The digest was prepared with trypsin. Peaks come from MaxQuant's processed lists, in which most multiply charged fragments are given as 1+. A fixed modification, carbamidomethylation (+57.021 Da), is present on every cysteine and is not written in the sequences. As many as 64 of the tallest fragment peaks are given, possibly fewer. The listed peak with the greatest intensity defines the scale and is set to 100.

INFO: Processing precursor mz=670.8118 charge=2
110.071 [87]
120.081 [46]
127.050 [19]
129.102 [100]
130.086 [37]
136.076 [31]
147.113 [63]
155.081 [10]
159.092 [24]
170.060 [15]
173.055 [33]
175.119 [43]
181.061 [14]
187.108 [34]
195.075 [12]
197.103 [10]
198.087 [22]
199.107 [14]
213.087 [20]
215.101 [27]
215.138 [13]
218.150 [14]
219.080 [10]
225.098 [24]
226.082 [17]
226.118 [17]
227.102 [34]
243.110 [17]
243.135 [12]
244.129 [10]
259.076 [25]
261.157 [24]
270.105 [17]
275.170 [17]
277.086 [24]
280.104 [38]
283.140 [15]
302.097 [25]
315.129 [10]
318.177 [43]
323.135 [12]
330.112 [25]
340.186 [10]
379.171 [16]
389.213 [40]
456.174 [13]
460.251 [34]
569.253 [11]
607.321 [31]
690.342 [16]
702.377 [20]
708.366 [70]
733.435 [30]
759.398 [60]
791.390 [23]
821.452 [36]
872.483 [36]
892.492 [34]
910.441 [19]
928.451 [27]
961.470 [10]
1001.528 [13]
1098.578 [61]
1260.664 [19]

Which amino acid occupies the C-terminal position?
Lysine, symbol K.

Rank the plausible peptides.
#1 GDEM[Oxidation]ALTFAAGNK | very strong, 99%

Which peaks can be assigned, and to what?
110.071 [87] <none>
120.081 [46] <immonium F>
127.050 [19] <none>
129.102 [100] <y1-18>
130.086 [37] <y1-17>
136.076 [31] <none>
147.113 [63] <y1>
155.081 [10] <none>
159.092 [24] <none>
170.060 [15] <none>
173.055 [33] <b2>
175.119 [43] <none>
181.061 [14] <none>
187.108 [34] <none>
195.075 [12] <none>
197.103 [10] <none>
198.087 [22] <none>
199.107 [14] <none>
213.087 [20] <none>
215.101 [27] <none>
215.138 [13] <none>
218.150 [14] <none>
219.080 [10] <none>
225.098 [24] <none>
226.082 [17] <none>
226.118 [17] <none>
227.102 [34] <none>
243.110 [17] <internal-AGN>
243.135 [12] <none>
244.129 [10] <y2-17>
259.076 [25] <none>
261.157 [24] <y2>
270.105 [17] <none>
275.170 [17] <none>
277.086 [24] <none>
280.104 [38] <none>
283.140 [15] <none>
302.097 [25] <b3>
315.129 [10] <none>
318.177 [43] <y3>
323.135 [12] <none>
330.112 [25] <none>
340.186 [10] <none>
379.171 [16] <none>
389.213 [40] <y4>
456.174 [13] <b5-64>
460.251 [34] <y5>
569.253 [11] <b6-64>
607.321 [31] <y6>
690.342 [16] <none>
702.377 [20] <none>
708.366 [70] <y7>
733.435 [30] <none>
759.398 [60] <none>
791.390 [23] <none>
821.452 [36] <y8>
872.483 [36] <none>
892.492 [34] <y9>
910.441 [19] <none>
928.451 [27] <none>
961.470 [10] <none>
1001.528 [13] <none>
1098.578 [61] <none>
1260.664 [19] <none>

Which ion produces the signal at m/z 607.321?
m/z 607.321: y6, the last 6 residues (FAAGNK), charge 1+.

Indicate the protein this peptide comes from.
F-ATPase delta subunit (LOC118265206, A0A2H1VA11, Spodoptera frugiperda), residues 27 to 39; the same sequence is also encoded elsewhere (other genes: 1).

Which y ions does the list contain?
y1, y2, y3, y4, y5, y6, y7, y8 and y9.